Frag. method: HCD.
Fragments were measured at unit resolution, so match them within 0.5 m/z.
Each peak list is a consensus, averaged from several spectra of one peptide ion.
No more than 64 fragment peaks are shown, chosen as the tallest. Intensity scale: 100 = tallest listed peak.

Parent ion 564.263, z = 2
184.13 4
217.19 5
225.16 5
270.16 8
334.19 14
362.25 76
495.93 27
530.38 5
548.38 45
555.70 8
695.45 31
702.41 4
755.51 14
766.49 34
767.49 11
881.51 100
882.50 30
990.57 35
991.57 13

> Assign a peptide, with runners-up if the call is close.
#1 M(+15.99)VDAFWSAGK [almost certain, 99%]

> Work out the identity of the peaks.
a3+ = 334.19 | y4+ or b3+ = 362.25 | y5-H2O+ = 530.38 | y5+ = 548.38 | y6+ = 695.45 | y7+ = 766.49 | y7+ iso1 = 767.49 | y8+ = 881.51 | y8+ iso1 = 882.50

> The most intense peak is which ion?
The peak at m/z 881.51 is the ion y8+, which here means the last 8 residues (DAFWSAGK), charge 1+.